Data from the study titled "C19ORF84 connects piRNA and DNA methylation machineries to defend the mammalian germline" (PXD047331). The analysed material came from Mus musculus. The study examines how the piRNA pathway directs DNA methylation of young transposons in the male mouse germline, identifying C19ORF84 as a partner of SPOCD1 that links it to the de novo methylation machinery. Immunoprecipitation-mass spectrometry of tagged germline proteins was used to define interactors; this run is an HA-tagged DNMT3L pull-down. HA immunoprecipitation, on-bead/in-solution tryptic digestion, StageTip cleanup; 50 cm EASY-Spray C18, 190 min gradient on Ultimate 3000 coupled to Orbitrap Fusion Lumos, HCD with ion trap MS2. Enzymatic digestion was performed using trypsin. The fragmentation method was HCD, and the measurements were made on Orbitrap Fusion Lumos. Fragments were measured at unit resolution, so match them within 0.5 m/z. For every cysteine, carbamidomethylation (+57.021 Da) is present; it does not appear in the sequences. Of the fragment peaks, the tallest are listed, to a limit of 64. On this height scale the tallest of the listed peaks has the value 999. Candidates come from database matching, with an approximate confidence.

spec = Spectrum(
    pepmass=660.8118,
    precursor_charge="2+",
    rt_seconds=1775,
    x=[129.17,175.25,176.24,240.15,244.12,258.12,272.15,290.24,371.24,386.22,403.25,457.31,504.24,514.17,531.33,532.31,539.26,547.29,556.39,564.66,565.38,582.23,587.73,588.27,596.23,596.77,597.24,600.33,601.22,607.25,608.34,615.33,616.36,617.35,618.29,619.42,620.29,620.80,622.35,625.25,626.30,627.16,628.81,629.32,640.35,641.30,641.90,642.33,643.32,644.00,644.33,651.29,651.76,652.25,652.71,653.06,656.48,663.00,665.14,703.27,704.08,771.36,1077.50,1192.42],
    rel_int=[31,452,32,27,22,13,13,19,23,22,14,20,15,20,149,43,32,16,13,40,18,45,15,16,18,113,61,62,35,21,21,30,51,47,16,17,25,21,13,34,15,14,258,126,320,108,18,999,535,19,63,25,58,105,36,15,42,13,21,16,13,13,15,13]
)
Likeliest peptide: KCNM(ox)DQAGRPK (prob. 0.90)
Elemental formula: C51H89N19O18S2
Calculated mass: 1319.6074 Da
Precursor error: +1.2 ppm
Matched intensity: 7%
Bonds covered: 4 of 10
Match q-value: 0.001
From protein: DNA replication licensing factor MCM5 (Mcm5, P49718)
Neutral mass: 1319.609 Da
Residues whose order the peaks leave open: C2-D5, Q6-A7, G8-R9, P10-K11
Peak identities:
129.17 y1-H2O+
244.12 y2+
457.31 y4+
596.77 y10++
651.76 p-H2O++
656.48 y6+
665.14 b5+